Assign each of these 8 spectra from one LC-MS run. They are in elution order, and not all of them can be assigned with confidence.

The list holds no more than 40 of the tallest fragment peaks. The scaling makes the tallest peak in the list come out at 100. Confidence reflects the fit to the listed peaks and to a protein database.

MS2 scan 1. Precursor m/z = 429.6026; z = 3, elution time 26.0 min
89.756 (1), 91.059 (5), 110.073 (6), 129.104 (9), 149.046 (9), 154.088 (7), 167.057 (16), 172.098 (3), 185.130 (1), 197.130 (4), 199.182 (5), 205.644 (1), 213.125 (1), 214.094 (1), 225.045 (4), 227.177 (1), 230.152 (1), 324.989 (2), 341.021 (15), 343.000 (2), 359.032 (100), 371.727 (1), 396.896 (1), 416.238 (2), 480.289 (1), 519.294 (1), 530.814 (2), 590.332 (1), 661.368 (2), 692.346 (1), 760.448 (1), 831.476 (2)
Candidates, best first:
#1 LITKAVAASKER - 0.90
Molecular formula: C56H103N17O17; Precursor mass error: +11.0 ppm; Bonds covered: 6 of 11; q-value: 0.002; Measured neutral mass: 1285.786 Da
Peaks accounted for:
  519.294 y4
  590.332 y5
  661.368 y6
  831.476 y8
  416.238 y8^2
  480.289 y9^2
  530.814 y10^2
  227.177 b2
  199.182 a2

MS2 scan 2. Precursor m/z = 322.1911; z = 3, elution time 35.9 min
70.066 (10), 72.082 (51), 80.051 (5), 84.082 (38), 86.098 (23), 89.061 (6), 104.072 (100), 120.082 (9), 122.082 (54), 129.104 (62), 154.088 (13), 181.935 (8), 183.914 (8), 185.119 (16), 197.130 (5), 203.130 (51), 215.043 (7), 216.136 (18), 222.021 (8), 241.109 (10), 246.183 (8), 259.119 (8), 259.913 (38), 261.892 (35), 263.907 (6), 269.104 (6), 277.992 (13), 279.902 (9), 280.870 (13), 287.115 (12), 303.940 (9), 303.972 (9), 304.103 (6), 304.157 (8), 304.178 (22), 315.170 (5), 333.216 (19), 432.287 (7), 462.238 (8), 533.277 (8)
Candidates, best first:
#1 KEFGAVSKV - 0.99
Molecular formula: C44H73N11O13; Precursor mass error: +13.0 ppm; Bonds covered: 4 of 8; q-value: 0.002; Measured neutral mass: 963.551 Da
Peaks accounted for:
  246.183 y2
  333.216 y3
  432.287 y4
  462.238 b4
  533.277 b5
  72.082 Imm-V
  84.082 Imm-K-NH3
  120.082 Imm-F

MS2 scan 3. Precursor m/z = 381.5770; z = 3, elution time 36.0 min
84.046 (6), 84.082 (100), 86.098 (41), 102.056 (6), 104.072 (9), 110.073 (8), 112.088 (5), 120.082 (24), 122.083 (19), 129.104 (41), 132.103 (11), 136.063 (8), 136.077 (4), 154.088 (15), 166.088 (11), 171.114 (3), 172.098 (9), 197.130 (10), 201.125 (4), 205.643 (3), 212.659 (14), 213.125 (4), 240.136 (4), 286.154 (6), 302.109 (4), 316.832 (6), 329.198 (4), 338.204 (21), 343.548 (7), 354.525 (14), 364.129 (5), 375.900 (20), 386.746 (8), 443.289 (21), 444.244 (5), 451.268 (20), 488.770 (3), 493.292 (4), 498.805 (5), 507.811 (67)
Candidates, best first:
#1 KELRIQRSL - 0.99
Molecular formula: C49H91N17O14; Precursor mass error: +14.0 ppm; Bonds covered: 4 of 8; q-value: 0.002; Measured neutral mass: 1141.709 Da
Peaks accounted for:
  132.103 y1
  386.746 y6^2
  443.289 y7^2
  507.811 y8^2
  201.125 y2-H2O
  498.805 y8-H2O^2
  240.136 b2-H2O
  375.900 p-NH3^3
  84.046 Imm-E-H2O
  84.082 Imm-K-NH3
  86.098 Imm-L/I
  102.056 Imm-E
  112.088 Imm-R-NH3

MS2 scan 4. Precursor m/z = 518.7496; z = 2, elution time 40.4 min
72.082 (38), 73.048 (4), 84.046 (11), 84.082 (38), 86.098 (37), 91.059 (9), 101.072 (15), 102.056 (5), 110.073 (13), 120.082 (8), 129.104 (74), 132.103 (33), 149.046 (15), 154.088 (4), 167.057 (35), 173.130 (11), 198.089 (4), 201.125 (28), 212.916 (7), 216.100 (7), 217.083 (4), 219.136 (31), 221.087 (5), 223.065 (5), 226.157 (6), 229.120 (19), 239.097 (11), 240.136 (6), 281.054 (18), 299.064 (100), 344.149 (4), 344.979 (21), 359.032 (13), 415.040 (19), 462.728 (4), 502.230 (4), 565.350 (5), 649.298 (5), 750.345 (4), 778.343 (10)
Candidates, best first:
#1 VEDTTGSQSL - 0.90
Molecular formula: C41H69N11O20; Precursor mass error: +12.2 ppm; Bonds covered: 4 of 9; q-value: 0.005; Measured neutral mass: 1035.485 Da
Peaks accounted for:
  132.103 y1
  219.136 y2
  229.120 b2
  344.149 b3
  201.125 a2
  72.082 Imm-V
  84.046 Imm-E-H2O
  86.098 Imm-L/I
  101.072 Imm-Q
  102.056 Imm-E

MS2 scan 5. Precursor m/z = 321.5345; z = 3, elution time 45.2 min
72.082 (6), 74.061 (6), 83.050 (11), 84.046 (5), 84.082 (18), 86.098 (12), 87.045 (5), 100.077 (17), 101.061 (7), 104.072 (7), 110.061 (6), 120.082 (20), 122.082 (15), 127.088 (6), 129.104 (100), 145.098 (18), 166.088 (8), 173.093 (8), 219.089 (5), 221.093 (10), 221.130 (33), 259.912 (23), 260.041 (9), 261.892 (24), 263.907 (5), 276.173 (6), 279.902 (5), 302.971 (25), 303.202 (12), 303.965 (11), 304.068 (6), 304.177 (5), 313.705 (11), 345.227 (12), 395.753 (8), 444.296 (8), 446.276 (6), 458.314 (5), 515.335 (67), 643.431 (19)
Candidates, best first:
#1 ATFKGIVRA - 0.99
Molecular formula: C44H75N13O11; Precursor mass error: +11.2 ppm; Bonds covered: 6 of 8; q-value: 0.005; Measured neutral mass: 961.582 Da
Peaks accounted for:
  345.227 y3
  458.314 y4
  515.335 y5
  643.431 y6
  395.753 y7^2
  446.276 y8^2
  173.093 b2
  313.705 y6-NH3^2
  145.098 a2
  72.082 Imm-V
  74.061 Imm-T
  84.082 Imm-K-NH3
  86.098 Imm-L/I
  120.082 Imm-F

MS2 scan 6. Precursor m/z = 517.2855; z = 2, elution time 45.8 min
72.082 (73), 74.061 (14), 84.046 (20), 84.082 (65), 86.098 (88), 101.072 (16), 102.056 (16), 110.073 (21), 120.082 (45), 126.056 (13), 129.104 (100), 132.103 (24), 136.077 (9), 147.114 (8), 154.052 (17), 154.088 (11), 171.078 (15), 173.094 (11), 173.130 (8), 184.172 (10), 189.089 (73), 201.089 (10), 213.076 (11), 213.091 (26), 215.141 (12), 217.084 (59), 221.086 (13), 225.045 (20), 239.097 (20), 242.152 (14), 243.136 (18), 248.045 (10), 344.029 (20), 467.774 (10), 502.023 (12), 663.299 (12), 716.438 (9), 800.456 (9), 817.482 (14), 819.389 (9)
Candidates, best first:
#1 SETSKLQQL - 0.90
Molecular formula: C43H76N12O17; Precursor mass error: +10.9 ppm; Bonds covered: 3 of 8; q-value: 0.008; Measured neutral mass: 1032.556 Da
Peaks accounted for:
  132.103 y1
  716.438 y6
  817.482 y7
  217.084 b2
  242.152 y2-H2O
  243.136 y2-NH3
  800.456 y7-NH3
  189.089 a2
  74.061 Imm-T
  84.046 Imm-E-H2O
  84.082 Imm-K-NH3
  86.098 Imm-L/I
  101.072 Imm-Q
  102.056 Imm-E

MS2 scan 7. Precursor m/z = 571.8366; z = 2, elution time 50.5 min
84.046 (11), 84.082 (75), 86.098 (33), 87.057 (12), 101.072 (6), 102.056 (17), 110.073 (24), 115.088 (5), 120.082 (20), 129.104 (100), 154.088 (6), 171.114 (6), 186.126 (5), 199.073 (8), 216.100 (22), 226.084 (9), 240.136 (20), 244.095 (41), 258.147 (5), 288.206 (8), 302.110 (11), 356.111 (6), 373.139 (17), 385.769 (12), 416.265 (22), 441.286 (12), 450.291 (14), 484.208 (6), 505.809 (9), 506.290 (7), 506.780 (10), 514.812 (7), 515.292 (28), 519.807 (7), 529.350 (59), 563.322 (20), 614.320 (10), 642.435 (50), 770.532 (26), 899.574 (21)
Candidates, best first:
#1 NEEKIIQRL - 0.99
Molecular formula: C49H87N15O16; Precursor mass error: +11.5 ppm; Bonds covered: 8 of 8; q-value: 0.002; Measured neutral mass: 1141.659 Da
Peaks accounted for:
  288.206 y2
  416.265 y3
  529.350 y4
  642.435 y5
  770.532 y6
  385.769 y6^2
  899.574 y7
  450.291 y7^2
  514.812 y8^2
  244.095 b2
  373.139 b3
  614.320 b5
  506.290 b8^2
  441.286 y7-H2O^2
  505.809 y8-H2O^2
  226.084 b2-H2O
  356.111 b3-NH3
  484.208 b4-NH3
  87.057 a1
  216.100 a2
  563.322 p-NH3^2
  240.136 int EK-H2O
  258.147 int EK
  84.046 Imm-E-H2O
  84.082 Imm-K-NH3
  86.098 Imm-L/I
  101.072 Imm-Q
  102.056 Imm-E

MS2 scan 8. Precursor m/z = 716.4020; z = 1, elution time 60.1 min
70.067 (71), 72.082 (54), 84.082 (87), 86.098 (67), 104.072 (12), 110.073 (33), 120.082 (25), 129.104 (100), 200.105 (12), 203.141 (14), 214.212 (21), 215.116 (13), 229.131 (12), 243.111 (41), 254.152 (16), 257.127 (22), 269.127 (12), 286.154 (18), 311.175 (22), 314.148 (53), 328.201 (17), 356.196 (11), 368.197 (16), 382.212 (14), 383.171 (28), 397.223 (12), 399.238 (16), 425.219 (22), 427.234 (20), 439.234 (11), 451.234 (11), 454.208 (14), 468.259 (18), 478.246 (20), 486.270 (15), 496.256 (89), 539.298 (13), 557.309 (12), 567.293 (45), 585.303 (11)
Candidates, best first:
#1 GTLGGGAAL - 0.65
#2 GTLGGQAL - 0.25
#3 AQNLSAL - 0.05
Another sequence also explains some of the peaks.
Measured neutral mass: 715.395 Da
Peaks accounted for under the best match:
  203.141 y2
  585.303 b8
  311.175 b4-H2O
  368.197 b5-H2O
  425.219 b6-H2O
  496.256 b7-H2O
  567.293 b8-H2O
  557.309 a8
  200.105 int GAA
  243.111 int GGGA
  257.127 int GGAA
  86.098 Imm-L/I

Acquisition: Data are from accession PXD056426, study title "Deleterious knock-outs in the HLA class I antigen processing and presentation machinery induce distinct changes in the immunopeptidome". Organism(s): Homo sapiens. HLA-I complexes immunoprecipitated with cross-linked W6/32 antibody from 10^8 cells, C18 desalting, iRT spike-in; Easy-nLC 1200 with 450 mm C18 column, 120 min gradient, Q Exactive HF-X, DDA Top20 and DIA. Sample conditions: strain: HAP1; material: cultured cells; extract: HLA class I immunopeptides (W6/32 immunoprecipitation). The analysis was done without digesting the sample with a protease. Dissociation method: HCD.